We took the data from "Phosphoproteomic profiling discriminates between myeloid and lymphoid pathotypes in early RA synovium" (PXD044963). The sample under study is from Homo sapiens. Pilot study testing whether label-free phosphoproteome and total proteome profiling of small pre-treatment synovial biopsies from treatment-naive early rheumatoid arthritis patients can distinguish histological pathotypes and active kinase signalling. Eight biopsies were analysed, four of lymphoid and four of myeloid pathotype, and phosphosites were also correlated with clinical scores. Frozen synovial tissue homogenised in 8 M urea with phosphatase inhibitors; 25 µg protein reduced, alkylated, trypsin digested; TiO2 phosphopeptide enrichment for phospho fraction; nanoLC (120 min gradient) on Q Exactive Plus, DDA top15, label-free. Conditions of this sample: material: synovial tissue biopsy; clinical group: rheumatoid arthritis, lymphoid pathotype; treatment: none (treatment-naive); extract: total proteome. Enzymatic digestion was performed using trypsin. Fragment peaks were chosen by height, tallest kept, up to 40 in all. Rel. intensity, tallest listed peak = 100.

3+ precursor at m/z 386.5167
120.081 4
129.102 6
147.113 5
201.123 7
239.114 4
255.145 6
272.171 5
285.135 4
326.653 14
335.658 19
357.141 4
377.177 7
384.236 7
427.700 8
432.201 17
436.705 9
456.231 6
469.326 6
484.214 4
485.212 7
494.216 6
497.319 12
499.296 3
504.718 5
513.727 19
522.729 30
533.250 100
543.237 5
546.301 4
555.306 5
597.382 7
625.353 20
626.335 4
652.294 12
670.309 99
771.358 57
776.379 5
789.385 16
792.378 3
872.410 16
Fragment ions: 272.17: y2+, 432.20: y3+, 533.25: y4+, 670.31: y5+, 335.66: y5++, 771.36: y6+, 872.41: y7+, 436.71: y7++, 494.22: y8++, 522.73: y9++, 255.15: y2-NH3+, 652.29: y5-H2O+, 326.65: y5-H2O++, 377.18: y6-H2O++, 427.70: y7-H2O++, 485.21: y8-H2O++, 513.73: y9-H2O++, 239.11: TH internal
Proposed sequence: LGDTTHTC[Carbamidomethyl]PR
How sure: 99%
Could also be: none close
Precursor error: -1.1 ppm
Matched intensity: 76%
Backbone bonds with an ion: 8 of 9
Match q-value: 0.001
Source protein: Immunoglobulin heavy constant gamma 3 (IGHG3, P01860)
Location: 104-113
Peptide ends: one end was not made by the enzyme
Residues whose order the peaks leave open: P9-R10